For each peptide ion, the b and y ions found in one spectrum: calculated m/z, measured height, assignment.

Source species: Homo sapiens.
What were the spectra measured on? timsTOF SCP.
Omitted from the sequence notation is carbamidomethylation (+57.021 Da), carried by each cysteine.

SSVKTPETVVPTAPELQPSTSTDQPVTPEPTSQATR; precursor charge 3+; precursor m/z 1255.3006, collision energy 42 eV
    (1411.718,21.9) = y13
    (1297.700,100.0) = b13
    (1028.562,54.9) = b10
    (1000.482,78.0) = y19++
    (986.490,28.1) = y9
    (929.494,11.0) = b9
    (762.401,70.8) = b15++
    (729.378,85.4) = b7
    (642.333,86.6) = y12++
    (503.282,24.4) = b5
    (402.235,23.2) = b4

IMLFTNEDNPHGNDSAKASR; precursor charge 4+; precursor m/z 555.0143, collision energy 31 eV
    (1042.502,31.5) = y10
    (930.417,65.7) = y17++
    (905.444,33.3) = y9
    (856.883,39.8) = y16++
    (806.359,50.9) = y15++
    (734.379,8.3) = y7
    (619.352,55.6) = y6
    (570.281,100.0) = y11++
    (532.320,21.3) = y5
    (461.283,28.7) = y4
    (333.188,62.9) = y3

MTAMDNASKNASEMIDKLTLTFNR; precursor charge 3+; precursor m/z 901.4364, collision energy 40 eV
    (1220.700,26.4) = y10
    (1200.088,25.3) = y21++
    (1107.616,37.4) = y9
    (1083.516,100.0) = b20++
    (919.908,46.1) = b17++
    (876.951,69.2) = y15++
    (864.494,86.8) = y7
    (822.312,20.9) = b8
    (819.930,65.9) = y14++
    (751.410,50.5) = y6
    (735.280,25.3) = b7
    (676.374,74.7) = y11++
    (650.362,49.4) = y5
    (611.763,82.4) = b12++
    (610.854,68.1) = y10++
    (550.200,47.2) = b5
    (537.278,61.5) = y4
    (496.798,72.5) = y8++
    (436.230,25.3) = y3
    (435.173,42.8) = b4
    (304.133,54.9) = b3
    (233.095,69.2) = b2

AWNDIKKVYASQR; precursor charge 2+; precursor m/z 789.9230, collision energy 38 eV
    (1092.652,37.1) = y9
    (979.568,15.7) = y8
    (856.468,31.4) = b7
    (851.473,55.7) = y7
    (728.373,98.6) = b6
    (723.378,35.7) = y6
    (624.310,41.4) = y5
    (600.278,61.4) = b5
    (487.194,82.9) = b4
    (461.247,65.7) = y4
    (390.210,100.0) = y3
    (303.178,62.8) = y2
    (258.124,60.0) = b2

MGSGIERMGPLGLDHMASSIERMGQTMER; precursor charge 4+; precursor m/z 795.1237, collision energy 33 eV
    (1129.549,44.2) = b11
    (939.916,35.0) = y16++
    (882.403,100.0) = y15++
    (877.413,52.5) = b17++
    (852.370,34.2) = y7
    (841.894,53.3) = b16++
    (813.873,50.0) = y14++
    (776.374,37.5) = b15++
    (748.353,61.7) = y13++
    (721.330,38.3) = y6
    (712.835,40.0) = y12++
    (625.803,75.0) = y10++
    (536.250,37.5) = y4
    (366.179,38.3) = b7++
    (304.162,37.5) = y2

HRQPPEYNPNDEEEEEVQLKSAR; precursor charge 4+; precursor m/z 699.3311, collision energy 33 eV
    (1188.622,37.9) = y10
    (1119.533,25.5) = b9
    (1059.579,41.6) = y9
    (1025.472,17.4) = y17++
    (1022.480,44.7) = b8
    (997.412,12.4) = b16++
    (932.890,26.7) = b15++
    (930.537,23.0) = y8
    (908.437,35.4) = b7
    (886.919,17.4) = y15++
    (838.392,44.7) = y14++
    (801.494,60.9) = y7
    (781.371,53.4) = y13++
    (745.374,47.2) = b6
    (723.857,42.2) = y12++
    (702.426,31.7) = y6
    (674.805,13.7) = b11++
    (659.336,31.7) = y11++
    (617.292,31.7) = b10++
    (594.815,46.6) = y10++
    (574.367,44.7) = y5
    (530.293,46.6) = y9++
    (519.279,53.4) = b4
    (511.744,63.3) = b8++
    (461.283,100.0) = y4
    (454.722,50.3) = b7++
    (422.226,45.3) = b3
    (401.251,28.6) = y7++
    (373.191,53.4) = b6++
    (351.716,53.4) = y6++
    (333.188,84.5) = y3
    (294.167,32.3) = b2
    (260.143,44.1) = b4++
    (246.156,14.9) = y2
    (211.617,44.1) = b3++

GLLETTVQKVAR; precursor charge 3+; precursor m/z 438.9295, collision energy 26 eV
    (902.542,33.5) = y8
    (801.494,57.4) = y7
    (700.446,12.9) = y6
    (601.378,100.0) = y5
    (572.838,80.0) = y10++
    (516.296,40.6) = y9++
    (473.319,57.4) = y4
    (451.775,74.9) = y8++
    (401.251,44.5) = y7++
    (350.727,40.6) = y6++
    (345.224,41.3) = y3
    (284.197,38.7) = b3
    (246.156,45.8) = y2

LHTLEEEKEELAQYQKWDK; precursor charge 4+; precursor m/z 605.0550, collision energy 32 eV
    (867.436,9.1) = y6
    (852.410,55.6) = b7
    (723.367,36.4) = b6
    (711.859,84.9) = b12++
    (704.373,42.4) = y5
    (676.341,41.4) = b11++
    (619.799,84.9) = b10++
    (594.325,56.5) = b5
    (590.311,91.9) = y9++
    (576.314,68.7) = y4
    (533.769,90.9) = y8++
    (448.219,100.0) = y3
    (352.198,83.8) = b3
    (251.150,60.6) = b2

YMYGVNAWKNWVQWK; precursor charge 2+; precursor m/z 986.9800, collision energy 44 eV
    (985.424,30.0) = b8
    (860.441,70.0) = y6
    (799.344,22.2) = b7
    (746.398,46.7) = y5
    (614.264,30.0) = b5
    (560.319,100.0) = y4
    (515.196,22.2) = b4
    (461.251,88.9) = y3
    (333.192,45.6) = y2

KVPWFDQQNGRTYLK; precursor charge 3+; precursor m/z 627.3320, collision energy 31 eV
    (979.532,23.0) = y8
    (851.473,26.4) = y7
    (826.913,74.7) = y13++
    (778.386,100.0) = y12++
    (737.430,23.0) = y6
    (685.347,50.6) = y11++
    (680.409,26.4) = y5
    (611.812,85.1) = y10++

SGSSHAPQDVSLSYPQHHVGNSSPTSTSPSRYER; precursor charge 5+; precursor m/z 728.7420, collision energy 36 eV
    (1064.002,21.4) = y19++
    (1053.460,9.9) = b11
    (966.428,9.0) = b10
    (931.443,36.3) = y17++
    (894.443,26.9) = y7
    (867.359,43.8) = b9
    (862.914,43.3) = y16++
    (813.379,25.4) = y15++
    (784.869,22.9) = y14++
    (752.332,16.4) = b8
    (684.331,33.3) = y12++
    (640.815,22.9) = y11++
    (624.274,16.4) = b7
    (583.775,22.9) = b12++
    (541.765,12.4) = y9++
    (527.233,58.2) = b11++
    (527.221,69.6) = b6
    (498.249,25.4) = y8++
    (483.717,23.9) = b10++
    (456.184,22.9) = b5
    (434.183,100.0) = b9++
    (404.209,52.2) = y6++
    (376.670,44.3) = b8++
    (232.093,36.3) = b3

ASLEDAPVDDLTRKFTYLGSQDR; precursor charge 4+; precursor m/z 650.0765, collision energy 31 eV
    (1041.534,28.0) = y18++
    (1006.016,45.0) = y17++
    (961.978,41.7) = b17++
    (957.489,30.2) = y16++
    (939.453,30.8) = y8
    (907.955,24.7) = y15++
    (850.442,13.2) = y14++
    (838.405,28.6) = y7
    (792.928,37.9) = y13++
    (756.389,38.5) = b14++
    (736.386,24.7) = y12++
    (692.341,34.6) = b13++
    (675.342,28.0) = y6
    (607.812,20.3) = y10++
    (587.267,30.8) = b6
    (562.258,100.0) = y5
    (516.230,23.6) = b5
    (505.237,28.0) = y4
    (401.203,20.3) = b4
    (338.175,29.1) = y6++
    (272.160,30.8) = b3

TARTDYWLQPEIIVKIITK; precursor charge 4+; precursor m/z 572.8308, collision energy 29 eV
    (1007.495,38.7) = b8
    (894.410,38.7) = b7
    (708.331,35.1) = b6
    (701.492,8.1) = y6
    (697.953,44.1) = y12++
    (602.424,46.9) = y5
    (577.381,100.0) = y10++
    (545.268,99.1) = b5
    (504.251,73.9) = b8++
    (464.334,66.7) = y8++
    (407.792,54.9) = y7++
    (361.245,48.7) = y3
    (248.160,36.0) = y2

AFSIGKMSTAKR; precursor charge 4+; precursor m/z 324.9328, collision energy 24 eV
    (878.488,17.6) = y8
    (693.371,48.1) = y6
    (562.331,27.8) = y5
    (475.299,44.4) = y4
    (439.747,100.0) = y8++
    (374.251,32.4) = y3
    (347.189,82.4) = y6++
    (303.214,73.1) = y2